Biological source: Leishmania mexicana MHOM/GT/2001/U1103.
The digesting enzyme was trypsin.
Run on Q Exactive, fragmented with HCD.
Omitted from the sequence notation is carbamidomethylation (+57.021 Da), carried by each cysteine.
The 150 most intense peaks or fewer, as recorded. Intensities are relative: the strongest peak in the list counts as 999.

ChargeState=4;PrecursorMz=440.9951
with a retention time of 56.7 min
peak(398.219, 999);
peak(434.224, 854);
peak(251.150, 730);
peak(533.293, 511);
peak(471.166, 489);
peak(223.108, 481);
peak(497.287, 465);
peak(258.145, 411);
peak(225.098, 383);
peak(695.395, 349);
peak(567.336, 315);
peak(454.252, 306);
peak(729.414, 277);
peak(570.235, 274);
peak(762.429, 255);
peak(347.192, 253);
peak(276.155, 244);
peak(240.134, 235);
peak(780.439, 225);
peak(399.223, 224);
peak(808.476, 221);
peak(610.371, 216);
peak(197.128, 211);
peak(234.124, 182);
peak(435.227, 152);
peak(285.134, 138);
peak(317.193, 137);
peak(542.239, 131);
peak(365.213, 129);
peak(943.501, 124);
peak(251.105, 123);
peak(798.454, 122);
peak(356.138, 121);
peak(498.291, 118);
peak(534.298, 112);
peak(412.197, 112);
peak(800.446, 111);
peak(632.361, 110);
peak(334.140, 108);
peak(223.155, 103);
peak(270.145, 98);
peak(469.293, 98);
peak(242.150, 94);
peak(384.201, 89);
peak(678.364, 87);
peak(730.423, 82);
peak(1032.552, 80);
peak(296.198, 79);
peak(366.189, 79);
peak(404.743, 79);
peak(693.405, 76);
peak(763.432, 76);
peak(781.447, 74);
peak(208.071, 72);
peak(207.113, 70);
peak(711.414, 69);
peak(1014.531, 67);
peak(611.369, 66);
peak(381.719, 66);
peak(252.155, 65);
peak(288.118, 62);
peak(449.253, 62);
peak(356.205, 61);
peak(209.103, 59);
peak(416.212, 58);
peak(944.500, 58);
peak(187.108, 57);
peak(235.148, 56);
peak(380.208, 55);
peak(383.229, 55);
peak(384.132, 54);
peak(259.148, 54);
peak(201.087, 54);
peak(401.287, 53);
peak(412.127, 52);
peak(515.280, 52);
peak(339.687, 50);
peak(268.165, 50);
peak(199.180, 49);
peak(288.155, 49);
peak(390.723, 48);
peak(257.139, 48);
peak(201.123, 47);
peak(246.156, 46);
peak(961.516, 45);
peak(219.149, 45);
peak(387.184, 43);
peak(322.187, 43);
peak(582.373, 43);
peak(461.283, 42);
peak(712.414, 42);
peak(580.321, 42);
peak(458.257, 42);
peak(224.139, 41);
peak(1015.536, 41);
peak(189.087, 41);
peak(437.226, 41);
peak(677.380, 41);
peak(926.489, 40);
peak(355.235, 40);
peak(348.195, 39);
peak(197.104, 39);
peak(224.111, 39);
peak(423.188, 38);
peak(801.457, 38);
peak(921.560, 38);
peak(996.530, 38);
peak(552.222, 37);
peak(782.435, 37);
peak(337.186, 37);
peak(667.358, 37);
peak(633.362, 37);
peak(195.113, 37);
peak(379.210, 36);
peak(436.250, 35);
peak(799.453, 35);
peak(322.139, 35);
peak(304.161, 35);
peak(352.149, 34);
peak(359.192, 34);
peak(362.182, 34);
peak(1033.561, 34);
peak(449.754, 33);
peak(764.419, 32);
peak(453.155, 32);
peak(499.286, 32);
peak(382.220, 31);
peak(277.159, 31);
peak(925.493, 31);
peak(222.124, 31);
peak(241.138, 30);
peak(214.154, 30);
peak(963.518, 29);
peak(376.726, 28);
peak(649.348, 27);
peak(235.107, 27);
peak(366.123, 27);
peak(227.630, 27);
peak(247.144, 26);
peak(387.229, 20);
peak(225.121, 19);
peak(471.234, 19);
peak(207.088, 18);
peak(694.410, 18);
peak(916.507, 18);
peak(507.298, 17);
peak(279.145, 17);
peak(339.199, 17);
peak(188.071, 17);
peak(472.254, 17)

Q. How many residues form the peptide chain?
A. It has 16 residues.

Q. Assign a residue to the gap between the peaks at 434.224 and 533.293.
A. Delta = 99.069; match: valine (V) (residue mass 99.068).

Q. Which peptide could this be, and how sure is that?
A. IHFVLTSYAPVVSAEK
Confidence: 0.99
Other candidates: none in contention

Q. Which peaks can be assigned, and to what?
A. internal-VS = 187.108, internal-TS = 189.087, internal-PV = 197.128, internal-AE = 201.087, internal-YA-CO = 207.113, y4-NH3²⁺ = 209.103, internal-FV-CO = 219.149, internal-SY-CO = 223.108, a2 = 223.155, internal-SY-CO isotope = 224.111, internal-YA = 235.107, internal-FV = 247.144, internal-SY = 251.105, b2 = 251.150, b2 isotope = 252.155, internal-HF-CO = 257.139, y2-H2O = 258.145, y2-H2O isotope = 259.148, internal-APV = 268.165, y2 = 276.155, y2 isotope = 277.159, internal-HF = 285.134, internal-SAE = 288.118, internal-PVV = 296.198, internal-SYA = 322.139, internal-TSY-H2O = 334.140, y3 = 347.192, y3 isotope = 348.195, internal-TSY = 352.149, y7-H2O²⁺ = 356.205, y7²⁺ = 365.213, b3-H2O = 380.208, internal-PVVS = 383.229, internal-HFV = 384.201, internal-VSAE = 387.184, b7-H2O²⁺ = 390.723, b3 = 398.219, b3 isotope = 399.223, y4-H2O = 416.212, internal-TSYA = 423.188, y4 = 434.224, y4 isotope = 435.227, a4 = 469.293, b8-H2O²⁺ = 472.254, b4 = 497.287, b4 isotope = 498.291, y5-H2O = 515.280, y5 = 533.293, y5 isotope = 534.298, a5 = 582.373, b5 = 610.371, b5 isotope = 611.369, y6 = 632.361, y6 isotope = 633.362, b6-H2O = 693.405, b6-H2O isotope = 694.410, b6 = 711.414, b6 isotope = 712.414, y7 = 729.414, y7 isotope = 730.423, b7-H2O = 780.439, b7-H2O isotope = 781.447, y8-H2O = 782.435, b7 = 798.454, b7 isotope = 799.453, y8 = 800.446, b8-H2O = 943.501, b8-H2O isotope = 944.500, b8 = 961.516, y9 = 963.518, b9-H2O = 1014.531, b9-H2O isotope = 1015.536, b9 = 1032.552, b9 isotope = 1033.561